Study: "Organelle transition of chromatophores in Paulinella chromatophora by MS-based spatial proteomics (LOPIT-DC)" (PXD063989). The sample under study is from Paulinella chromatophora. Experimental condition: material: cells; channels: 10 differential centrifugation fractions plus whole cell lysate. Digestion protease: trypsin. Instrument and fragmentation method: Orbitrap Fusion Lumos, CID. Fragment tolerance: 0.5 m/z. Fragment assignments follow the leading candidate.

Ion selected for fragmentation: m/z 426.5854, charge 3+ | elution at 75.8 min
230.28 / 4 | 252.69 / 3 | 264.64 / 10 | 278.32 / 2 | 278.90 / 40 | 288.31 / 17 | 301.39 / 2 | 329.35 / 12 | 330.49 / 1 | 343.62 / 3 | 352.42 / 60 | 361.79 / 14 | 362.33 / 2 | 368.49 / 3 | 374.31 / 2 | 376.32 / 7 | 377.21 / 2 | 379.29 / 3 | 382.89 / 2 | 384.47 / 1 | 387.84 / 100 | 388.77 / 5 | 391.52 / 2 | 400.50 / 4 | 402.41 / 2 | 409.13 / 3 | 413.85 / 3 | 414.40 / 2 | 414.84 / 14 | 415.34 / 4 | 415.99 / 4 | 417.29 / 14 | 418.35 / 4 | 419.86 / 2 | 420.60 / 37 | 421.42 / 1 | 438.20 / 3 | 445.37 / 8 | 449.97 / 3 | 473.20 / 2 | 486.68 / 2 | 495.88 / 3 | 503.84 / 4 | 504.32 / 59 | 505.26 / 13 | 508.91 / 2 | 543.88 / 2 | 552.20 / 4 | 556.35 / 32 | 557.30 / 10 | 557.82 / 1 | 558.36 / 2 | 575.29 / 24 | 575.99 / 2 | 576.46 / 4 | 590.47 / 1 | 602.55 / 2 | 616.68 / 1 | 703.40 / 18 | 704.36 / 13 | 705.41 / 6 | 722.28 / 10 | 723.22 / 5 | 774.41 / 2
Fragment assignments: 252.69: y(4)^2+, 278.90: b(3)^2+, 288.31: y(2) or y(5)^2+, 329.35: b(1), 352.42: b(4)^2+, 361.79: y(6)^2+, 387.84: b(5)^2+, 417.29: y(3), 418.35: y(3) 13C, 420.60: precursor-18^3+, 495.88: b(7)^2+, 504.32: y(4), 505.26: y(4) 13C, 556.35: b(3), 557.30: b(3) 13C, 575.29: y(5), 703.40: b(4), 722.28: y(6), 723.22: y(6) 13C, 774.41: b(5)
First choice: (+229.16)-VVQFASELR (almost certain, 99%)
Modifications: a TMT 6/10/11-plex tag on the N-terminus
Chemical formula: C55[13C]4H97N14[15N]O16
Intensity explained: 76%
Backbone bonds with an ion: 6 of 8